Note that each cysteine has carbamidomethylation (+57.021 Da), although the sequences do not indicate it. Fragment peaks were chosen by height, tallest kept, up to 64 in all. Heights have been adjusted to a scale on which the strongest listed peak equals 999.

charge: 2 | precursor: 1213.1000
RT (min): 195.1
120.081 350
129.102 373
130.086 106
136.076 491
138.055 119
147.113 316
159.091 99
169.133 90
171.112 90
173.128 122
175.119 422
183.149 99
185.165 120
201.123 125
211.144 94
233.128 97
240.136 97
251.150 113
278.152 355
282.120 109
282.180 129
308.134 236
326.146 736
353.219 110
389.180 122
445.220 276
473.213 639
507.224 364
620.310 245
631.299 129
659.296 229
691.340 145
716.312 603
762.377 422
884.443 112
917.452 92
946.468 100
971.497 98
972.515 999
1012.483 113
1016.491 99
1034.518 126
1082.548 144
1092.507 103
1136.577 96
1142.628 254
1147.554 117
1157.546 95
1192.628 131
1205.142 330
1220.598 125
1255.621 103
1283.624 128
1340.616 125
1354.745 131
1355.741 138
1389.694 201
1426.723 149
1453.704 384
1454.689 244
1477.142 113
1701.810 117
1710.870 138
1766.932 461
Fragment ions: 147.113 (y1) | 278.152 (y2) | 507.224 (y4) | 620.310 (y5) | 691.340 (y6) | 762.377 (y7) | 972.515 (y9) | 1142.628 (y11) | 1766.932 (y17) | 326.146 (b3) | 473.213 (b4) | 659.296 (b5) | 716.312 (b6) | 1340.616 (b12) | 1453.704 (b13) | 129.102 (y1-H2O) | 130.086 (y1-NH3) | 308.134 (b3-H2O) | 445.220 (a4) | 631.299 (a5) | 171.112 (int(VA)) | 183.149 (int(LP-CO)) | 211.144 (int(LP)) | 282.180 (int(PIA)) | 353.219 (int(PIAA)) | 120.081 (immonium F) | 159.091 (immonium W)
Potential peptides:
- STHFWGPVANWGLPIAAINDMK	very high, 99%
PTMs: none
Elemental formula: C113H165N29O29S
Calculated monoisotopic mass: 2424.2049 Da
Precursor mass error: -8.0 ppm
Intensity explained: 61%
Bond coverage: 13 of 21
Taxon: Homo sapiens
Precursor neutral mass: 2424.185 Da
Order taken from the database: S1-H3, P7-W11, P14-I15, N19-D20

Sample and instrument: The biological source of the sample is Homo sapiens. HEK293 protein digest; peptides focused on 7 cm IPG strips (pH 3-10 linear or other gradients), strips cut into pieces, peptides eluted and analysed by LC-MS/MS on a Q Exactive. Recorded for this sample: run type: fraction series; strain: HEK293; material: cells; dose: 250 µg peptide; fraction: 06. Fragmentation was done with HCD.